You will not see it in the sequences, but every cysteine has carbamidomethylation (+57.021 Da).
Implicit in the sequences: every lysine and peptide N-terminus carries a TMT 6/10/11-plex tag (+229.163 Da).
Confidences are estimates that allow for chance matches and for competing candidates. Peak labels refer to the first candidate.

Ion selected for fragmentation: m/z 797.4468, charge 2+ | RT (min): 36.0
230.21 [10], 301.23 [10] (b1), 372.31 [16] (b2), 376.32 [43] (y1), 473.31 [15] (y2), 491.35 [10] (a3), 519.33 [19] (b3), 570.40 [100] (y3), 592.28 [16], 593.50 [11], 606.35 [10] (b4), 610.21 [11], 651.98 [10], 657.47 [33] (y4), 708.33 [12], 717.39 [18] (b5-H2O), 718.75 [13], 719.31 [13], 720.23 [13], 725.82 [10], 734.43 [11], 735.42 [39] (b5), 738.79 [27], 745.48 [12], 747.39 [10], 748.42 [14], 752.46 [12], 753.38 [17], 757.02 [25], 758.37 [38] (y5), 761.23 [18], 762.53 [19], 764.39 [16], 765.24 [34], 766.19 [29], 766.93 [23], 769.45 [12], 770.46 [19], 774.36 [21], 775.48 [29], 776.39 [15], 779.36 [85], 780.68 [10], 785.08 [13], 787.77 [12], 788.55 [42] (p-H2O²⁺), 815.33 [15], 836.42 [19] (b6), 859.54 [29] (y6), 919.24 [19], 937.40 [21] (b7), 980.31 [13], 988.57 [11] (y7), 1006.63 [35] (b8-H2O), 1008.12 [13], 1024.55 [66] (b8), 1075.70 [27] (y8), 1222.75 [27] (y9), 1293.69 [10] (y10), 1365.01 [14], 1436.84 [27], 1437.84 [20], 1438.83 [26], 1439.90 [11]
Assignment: AAFSETTSPPK
Match confidence: secure
Competing matches: n/a
Precursor error: -1.6 ppm
Intensity explained: 46%
Bond coverage: 10 of 10
Protein match: Origin recognition complex subunit 1 (Orc1, Q9Z1N2)
Residues: 269-279
Species: Mus musculus
Neutral mass: 1592.879 Da
Stretches of unproven order: none

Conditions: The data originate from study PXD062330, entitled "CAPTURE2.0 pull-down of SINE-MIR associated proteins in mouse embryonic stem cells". The sample analysed here came from Mus musculus. Digestion of the proteins employed trypsin. Spectra from Orbitrap Eclipse, fragmentation method CID. Fragment m/z values are accurate only to about 0.5.